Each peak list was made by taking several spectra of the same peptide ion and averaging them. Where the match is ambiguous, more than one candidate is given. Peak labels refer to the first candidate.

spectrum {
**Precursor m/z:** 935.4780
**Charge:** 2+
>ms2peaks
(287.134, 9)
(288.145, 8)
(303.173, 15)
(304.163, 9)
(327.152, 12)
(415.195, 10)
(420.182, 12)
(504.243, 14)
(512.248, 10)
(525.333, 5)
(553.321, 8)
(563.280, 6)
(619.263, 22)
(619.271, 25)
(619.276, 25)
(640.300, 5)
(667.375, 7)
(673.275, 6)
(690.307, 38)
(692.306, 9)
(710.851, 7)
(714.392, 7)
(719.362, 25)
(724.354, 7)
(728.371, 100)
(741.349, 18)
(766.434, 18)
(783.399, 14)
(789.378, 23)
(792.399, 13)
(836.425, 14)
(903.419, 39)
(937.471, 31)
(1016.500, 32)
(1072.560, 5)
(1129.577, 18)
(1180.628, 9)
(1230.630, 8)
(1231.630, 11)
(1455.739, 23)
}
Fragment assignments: 303.17 y3 +GAR, 504.24 y5 +NS, 619.28 y6 +D, 690.31 y7 +A, 789.38 y8 +V, 903.42 y9 +N, 1016.50 y10 +L, 1129.58 y11 +L, 1230.63 y12 +T, 1455.74 y14 +PQ, 728.37 y14 2+, 792.40 y15 2+ +Q, 287.13 b2 +[+42.0106]-MI, 415.20 b3 +Q, 512.25 b4 +P, 640.30 b5 +Q, 741.35 b6 +T, 1180.63 b10, 673.28 y7-NH3, 719.36 y14-H2O 2+, 783.40 y15-H2O 2+, 836.43 b7-H2O, 553.32 internal-PQTLL, 667.38 internal-PQTLLN, 1231.63 y12 13C
Plausible peptides:
1. [+42.0106]-MIQPQTLLNVADNSGAR (prob. 99%)
Mods: acetylation on the N-terminus; Elemental formula: C78H132N24O27S; Theoretical neutral mass: 1868.9414 Da; Explained intensity: 73%; Source protein: Large ribosomal subunit protein uL14c (rpl14, P08529); Protein's organism: Zea mays; Residues whose order the peaks leave open: M1-I2, N13-S14, G15-R17

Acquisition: Organism(s): Zea mays. Dissociation method: CID.